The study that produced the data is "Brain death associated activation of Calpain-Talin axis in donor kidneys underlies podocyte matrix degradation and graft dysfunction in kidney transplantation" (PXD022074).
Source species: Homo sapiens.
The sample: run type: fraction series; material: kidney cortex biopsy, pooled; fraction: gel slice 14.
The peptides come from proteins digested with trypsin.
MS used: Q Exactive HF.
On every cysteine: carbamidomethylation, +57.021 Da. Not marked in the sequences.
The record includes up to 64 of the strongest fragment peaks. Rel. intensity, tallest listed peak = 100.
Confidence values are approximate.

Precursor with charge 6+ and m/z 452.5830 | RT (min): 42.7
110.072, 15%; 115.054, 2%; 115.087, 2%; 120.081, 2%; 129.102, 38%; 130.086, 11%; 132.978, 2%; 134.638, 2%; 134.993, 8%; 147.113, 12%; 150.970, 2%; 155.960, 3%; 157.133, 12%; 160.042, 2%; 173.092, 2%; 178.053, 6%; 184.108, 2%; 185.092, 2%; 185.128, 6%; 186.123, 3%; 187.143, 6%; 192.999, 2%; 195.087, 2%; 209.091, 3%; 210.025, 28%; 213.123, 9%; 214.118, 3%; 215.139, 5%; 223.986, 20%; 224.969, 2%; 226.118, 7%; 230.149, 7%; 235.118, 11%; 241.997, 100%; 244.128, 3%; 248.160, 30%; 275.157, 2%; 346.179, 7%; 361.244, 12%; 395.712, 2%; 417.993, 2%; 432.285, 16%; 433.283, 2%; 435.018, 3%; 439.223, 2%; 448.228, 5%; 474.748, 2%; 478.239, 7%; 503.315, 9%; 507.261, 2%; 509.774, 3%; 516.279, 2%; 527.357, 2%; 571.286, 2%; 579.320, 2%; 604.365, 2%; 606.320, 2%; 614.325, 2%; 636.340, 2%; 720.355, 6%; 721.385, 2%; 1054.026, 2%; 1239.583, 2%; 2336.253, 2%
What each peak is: 147.113 y1 +K, 248.160 y2 +T, 361.244 y3 +I, 432.285 y4 +A, 503.315 y5 +A, 604.365 y6 +T, 244.128 b2 +DK, 478.239 b4 +PH, 346.179 b6^2 +VN, 395.712 b7^2 +V, 474.748 b9^2 +GT, 129.102 y1-H2O, 130.086 y1-NH3, 230.149 y2-H2O, 226.118 b2-H2O, 448.228 internal PHVN, 110.072 immonium H
Proposed peptide: DKPHVNVGTIGHVDHGKTTLTAAITK (fairly confident, 90%)
Modifications: none
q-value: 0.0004
Source protein: Elongation factor Tu, mitochondrial (TUFM, P49411)